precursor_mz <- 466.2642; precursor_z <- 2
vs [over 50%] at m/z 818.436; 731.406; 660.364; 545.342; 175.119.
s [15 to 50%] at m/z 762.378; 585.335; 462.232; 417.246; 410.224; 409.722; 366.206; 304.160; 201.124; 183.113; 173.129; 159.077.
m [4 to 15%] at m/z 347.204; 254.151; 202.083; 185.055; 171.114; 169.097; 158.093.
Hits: {"LSADKLER": 0.99}
Mods: none
Chemical formula: C39H70N12O14
Theoretical neutral mass: 930.5134 Da
Mass error: +0.4 ppm
Source protein: Fucoxanthin chlorophyll a/c light-harvesting protein (Lhcr10, B8C2Y4)
Position in protein: 175-182
Observed mass: 930.514 Da
Order not fixed by the main ion series: none
Fragment matches: [(818.436, "y7"), (545.342, "y4"), (731.406, "y6"), (660.364, "y5"), (175.119, "y1"), (417.246, "y3"), (410.224, "y7^2+i"), (409.722, "y7^2"), (366.206, "y6^2"), (173.129, "a2"), (201.124, "b2"), (159.077, "int SA"), (304.160, "y2"), (183.113, "b2-H2O"), (254.151, "b3-H2O"), (158.093, "y1-NH3")]

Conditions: Peptides were produced with trypsin as the protease. Acquired on Q Exactive.